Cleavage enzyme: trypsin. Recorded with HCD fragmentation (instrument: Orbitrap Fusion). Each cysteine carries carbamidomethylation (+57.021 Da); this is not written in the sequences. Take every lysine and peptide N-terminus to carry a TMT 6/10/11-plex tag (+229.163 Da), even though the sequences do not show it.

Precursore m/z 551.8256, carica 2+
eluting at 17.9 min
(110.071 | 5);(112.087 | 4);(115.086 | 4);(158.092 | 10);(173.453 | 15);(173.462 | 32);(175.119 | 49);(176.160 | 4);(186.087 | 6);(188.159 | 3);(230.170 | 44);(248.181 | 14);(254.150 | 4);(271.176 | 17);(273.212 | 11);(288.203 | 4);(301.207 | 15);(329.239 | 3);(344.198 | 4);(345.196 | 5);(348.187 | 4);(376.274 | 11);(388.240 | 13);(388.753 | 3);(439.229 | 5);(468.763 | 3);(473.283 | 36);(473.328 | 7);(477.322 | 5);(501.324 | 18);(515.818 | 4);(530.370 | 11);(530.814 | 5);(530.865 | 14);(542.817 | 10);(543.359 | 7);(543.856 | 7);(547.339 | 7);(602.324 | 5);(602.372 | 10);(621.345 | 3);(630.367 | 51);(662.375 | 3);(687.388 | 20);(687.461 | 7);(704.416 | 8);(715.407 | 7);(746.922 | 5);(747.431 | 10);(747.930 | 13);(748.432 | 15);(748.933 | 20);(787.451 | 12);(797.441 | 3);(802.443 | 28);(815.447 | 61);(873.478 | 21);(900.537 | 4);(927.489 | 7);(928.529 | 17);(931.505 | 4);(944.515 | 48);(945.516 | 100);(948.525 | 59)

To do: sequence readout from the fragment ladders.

A neutral mass of 1101.637 Da follows from the precursor at m/z 551.8256 with charge 2+.

Starting from water plus a proton (19.018), the y series reads from the C-terminus:
y1 175.119: +156.101 = R
y2 288.203: +113.084 = L/I
y4 473.283: +185.080 = a gap (could be A + N, or G + Q, in either order)
y5 602.324: +129.041 = E
y6 715.407: +113.083 = L/I
y7 802.443: +87.036 = S
Interval from the last y ion to the full peptide (MH+): 300.20 = A with the terminal +229.16

Starting from a proton (1.007), the b series reads from the N-terminus:
b1 301.207: +300.200 = A with the terminal +229.16
b2 388.240: +87.033 = S
b3 501.324: +113.084 = L/I
b4 630.367: +129.043 = E
b5 687.388: +57.021 = G
b6 815.447: +128.059 = Q
b7 928.529: +113.082 = L/I
MH+ - H2O - last b ion: 156.10 = R

Matched peptide: ASLEGQLR. Calculated mass: 1101.635 Da. The masses do not tell L from I, so that choice is not read from the ladders.

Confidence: almost certain, 99%
Annotated peaks: y1 (175.119), y2 (288.203), y4 (473.283), y5 (602.324), y6 (715.407), y7 (802.443), b1 (301.207), b2 (388.240), b3 (501.324), b4 (630.367), b5 (687.388), b6 (815.447), b7 (928.529), y1-NH3 (158.092), y2-NH3 (271.176), b6-H2O (797.441), a1 (273.212), a3 (473.328), a4 (602.372), a6 (787.451), a7 (900.537), precursor-H2O++ (542.817), imm R-NH3 (112.087), intact tag (230.170)